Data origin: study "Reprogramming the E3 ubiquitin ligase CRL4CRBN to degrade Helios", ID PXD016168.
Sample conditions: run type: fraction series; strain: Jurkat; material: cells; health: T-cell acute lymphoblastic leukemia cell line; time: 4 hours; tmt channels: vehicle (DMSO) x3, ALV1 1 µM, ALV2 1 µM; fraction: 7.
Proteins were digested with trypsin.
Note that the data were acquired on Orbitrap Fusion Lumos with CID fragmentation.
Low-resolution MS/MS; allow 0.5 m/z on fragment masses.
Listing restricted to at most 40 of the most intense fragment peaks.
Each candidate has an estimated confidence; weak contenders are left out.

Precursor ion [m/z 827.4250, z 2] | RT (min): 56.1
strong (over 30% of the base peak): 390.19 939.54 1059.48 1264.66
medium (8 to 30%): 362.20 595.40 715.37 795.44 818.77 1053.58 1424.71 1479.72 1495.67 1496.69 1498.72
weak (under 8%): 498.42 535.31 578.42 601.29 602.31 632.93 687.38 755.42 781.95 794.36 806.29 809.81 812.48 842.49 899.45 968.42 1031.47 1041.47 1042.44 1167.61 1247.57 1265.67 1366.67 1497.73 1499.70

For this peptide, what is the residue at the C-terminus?
Residue: arginine (R).

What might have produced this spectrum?
[TMT6plex]-C[Carbamidomethyl]PNNPSC[Carbamidomethyl]PPLLR - 99%

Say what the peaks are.
1264.66 → y11
939.54 → y8
390.19 → b1
1059.48 → b7
715.37 → b4
595.40 → y5
818.77 → precursor-H2O²⁺
362.20 → a1
795.44 → b5-NH3
1479.72 → b11
1053.58 → y9
578.42 → y5-NH3
1031.47 → a7
1265.67 → y11 13C
601.29 → b3
755.42 → y6
1041.47 → b7-H2O
899.45 → b6
1366.67 → b10
1247.57 → y11-NH3
1167.61 → y10
687.38 → a4
632.93 → y11²⁺
812.48 → b5
794.36 → b5-H2O
498.42 → y4
842.49 → y7